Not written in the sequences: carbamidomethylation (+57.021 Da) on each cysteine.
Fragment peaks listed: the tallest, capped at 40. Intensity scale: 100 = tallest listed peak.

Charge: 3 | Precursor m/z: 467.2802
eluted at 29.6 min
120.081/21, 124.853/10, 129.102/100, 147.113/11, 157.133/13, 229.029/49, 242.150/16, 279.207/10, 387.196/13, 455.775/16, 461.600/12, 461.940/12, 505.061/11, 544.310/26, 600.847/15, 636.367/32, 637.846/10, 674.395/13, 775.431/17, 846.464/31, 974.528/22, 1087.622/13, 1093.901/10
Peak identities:
- y1 +K, 147.113
- y5, 674.395
- y6 +T, 775.431
- y7 +A, 846.464
- y8 +Q, 974.528
- y9 +L, 1087.622
- y9 2+, 544.310
- y10 2+ +I, 600.847
- y11 2+ +A, 636.367
- y1-H2O, 129.102
- parent-NH3 3+, 461.600
Top candidate: KAILQATLREEK
Confidence in the match: very high
Modified residues: none; Formula: C61H110N18O19; Mass error: -0.5 ppm; Matched intensity: 60%; Cleavages seen: 8 of 11; From protein: Aminoacyl tRNA synthase complex-interacting multifunctional protein 1 (AIMP1, Q12904); Location: 35-46; Taxon: Homo sapiens

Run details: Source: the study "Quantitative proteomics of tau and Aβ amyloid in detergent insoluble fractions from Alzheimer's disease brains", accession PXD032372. Source organism: Homo sapiens. The sample: material: frontal cortex; clinical group: Alzheimer's disease. The digestion used Lys-N. The measurements used Orbitrap Eclipse as the mass spectrometer and HCD for fragmentation.